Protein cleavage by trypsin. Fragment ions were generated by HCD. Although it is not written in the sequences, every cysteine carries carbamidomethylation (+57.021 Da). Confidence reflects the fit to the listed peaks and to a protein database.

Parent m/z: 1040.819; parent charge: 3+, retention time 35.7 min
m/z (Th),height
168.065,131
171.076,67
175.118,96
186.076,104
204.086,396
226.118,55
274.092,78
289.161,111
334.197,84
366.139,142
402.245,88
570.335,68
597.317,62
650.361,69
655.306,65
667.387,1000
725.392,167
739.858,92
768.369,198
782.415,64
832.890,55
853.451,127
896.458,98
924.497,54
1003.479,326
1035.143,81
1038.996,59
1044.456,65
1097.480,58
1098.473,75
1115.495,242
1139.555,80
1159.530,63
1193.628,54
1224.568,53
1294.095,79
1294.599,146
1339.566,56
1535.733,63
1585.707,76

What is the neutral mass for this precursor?
3119.435 Da, calculated as (m/z − 1.00728) × 3.

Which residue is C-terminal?
Arginine, i.e. R.

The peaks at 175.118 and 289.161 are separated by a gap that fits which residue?
A difference of 114.043 is observed; it matches asparagine (N), residue mass 114.043.

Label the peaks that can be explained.
y(1) = 175.12 | y(2) = 289.16 | y(3) = 402.25 | y(5) = 570.34 | y(6) = 667.39 | y(6)²⁺ = 334.20 | y(7) = 782.42 | y(8) = 896.46 | y(10) = 1139.56 | y(13)²⁺ = 739.86 | y(14) = 1535.73 | y(14)²⁺ = 768.37 | y(15)²⁺ = 832.89 | y(18)²⁺ = 1003.48 | y(19)²⁺ = 1039.00 | y(22)²⁺ = 1224.57 | b(9) = 1044.46 | b(10) = 1115.50 | b(14) = 1585.71 | y(6)-NH3 = 650.36 | b(6)-H2O = 655.31 | b(10)-H2O = 1097.48 | b(10)-NH3 = 1098.47 | precursor-NH3³⁺ = 1035.14 | internal PQ = 226.12

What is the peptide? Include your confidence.
TENQSIQDQAPMLEGPQNGWNDPPALNR (prob. 0.99)

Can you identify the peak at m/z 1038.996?
The m/z 1038.996 peak is y(19)²⁺, meaning the last 19 residues (APMLEGPQNGWNDPPALNR), charge 2+.

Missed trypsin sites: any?
No missed cleavages.

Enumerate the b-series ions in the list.
b9, b10 and b14.